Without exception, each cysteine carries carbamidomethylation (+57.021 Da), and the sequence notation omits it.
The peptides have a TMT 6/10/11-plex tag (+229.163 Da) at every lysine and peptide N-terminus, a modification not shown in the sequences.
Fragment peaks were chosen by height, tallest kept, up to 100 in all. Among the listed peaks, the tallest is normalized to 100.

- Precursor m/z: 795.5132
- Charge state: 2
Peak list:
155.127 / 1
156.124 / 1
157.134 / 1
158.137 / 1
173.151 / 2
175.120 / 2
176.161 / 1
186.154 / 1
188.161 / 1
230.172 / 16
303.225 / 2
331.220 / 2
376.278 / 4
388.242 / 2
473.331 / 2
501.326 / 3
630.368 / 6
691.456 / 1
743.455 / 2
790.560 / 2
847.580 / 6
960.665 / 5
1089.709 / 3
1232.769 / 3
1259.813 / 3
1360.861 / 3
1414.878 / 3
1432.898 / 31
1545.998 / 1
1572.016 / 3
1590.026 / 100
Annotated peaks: 376.278 is y1, 790.560 is y3, 847.580 is y4, 960.665 is y5, 1089.709 is y6, 1259.813 is y8, 331.220 is b1, 388.242 is b2, 501.326 is b3, 630.368 is b4, 743.455 is b5, 303.225 is a1, 473.331 is a3, 1590.026 is precursor, 230.172 is tag ion
Peptide candidates:
- TGLEIGGKK	0.99
Molecular formula: C63[13C]12H131N14[15N]3O19
Calculated mass: 1589.0121 Da
Mass error: -0.1 ppm
Intensity explained: 73%
Protein match: ABC-type transporter, periplasmic component: HAAT family (livK2, Q0K7B6)
Residues: 83-91
Order not shown by the fragments: G7-K8

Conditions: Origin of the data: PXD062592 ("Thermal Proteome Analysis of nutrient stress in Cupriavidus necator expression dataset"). Biological source: Cupriavidus necator H16. Peptides were generated by digestion with trypsin. What were the spectra measured on? Q Exactive. Note that fragments of known charge are reported as if singly charged.